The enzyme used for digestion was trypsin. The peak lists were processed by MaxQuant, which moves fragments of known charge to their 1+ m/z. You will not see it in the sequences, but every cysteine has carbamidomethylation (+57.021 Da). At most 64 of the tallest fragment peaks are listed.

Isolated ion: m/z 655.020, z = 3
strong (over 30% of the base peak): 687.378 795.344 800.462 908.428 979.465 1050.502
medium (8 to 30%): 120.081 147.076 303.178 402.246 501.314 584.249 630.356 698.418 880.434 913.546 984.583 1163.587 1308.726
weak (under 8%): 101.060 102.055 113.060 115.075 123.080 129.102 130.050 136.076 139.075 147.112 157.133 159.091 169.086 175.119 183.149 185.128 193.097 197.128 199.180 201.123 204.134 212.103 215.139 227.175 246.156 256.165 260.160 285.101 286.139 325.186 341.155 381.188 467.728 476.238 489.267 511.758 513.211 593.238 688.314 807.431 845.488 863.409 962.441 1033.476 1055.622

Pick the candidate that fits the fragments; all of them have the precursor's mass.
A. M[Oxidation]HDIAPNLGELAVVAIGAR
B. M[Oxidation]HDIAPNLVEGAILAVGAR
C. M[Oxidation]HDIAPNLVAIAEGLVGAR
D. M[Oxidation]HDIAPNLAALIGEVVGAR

D = M[Oxidation]HDIAPNLAALIGEVVGAR.

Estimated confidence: confident, 99%
Peak annotations:
y1 175.119
y2 246.156
y3 303.178
y4 402.246
y5 501.314
y6 630.356
y7 687.378
y8 800.462
y9 913.546
y10 984.583
y11 1055.622
b2 285.101
b4 513.211
b5 584.249
b6++ 341.155
b7 795.344
b8 908.428
b9 979.465
b10 1050.502
b11 1163.587
b9-NH3 962.441
b10-NH3 1033.476
a8 880.434
internal IA-CO 157.133
internal IA 185.128
internal LI-CO 199.180
internal PN 212.103
internal LI 227.175
internal LAA 256.165
internal GEV 286.139
internal PNL 325.186
imm(E) 102.055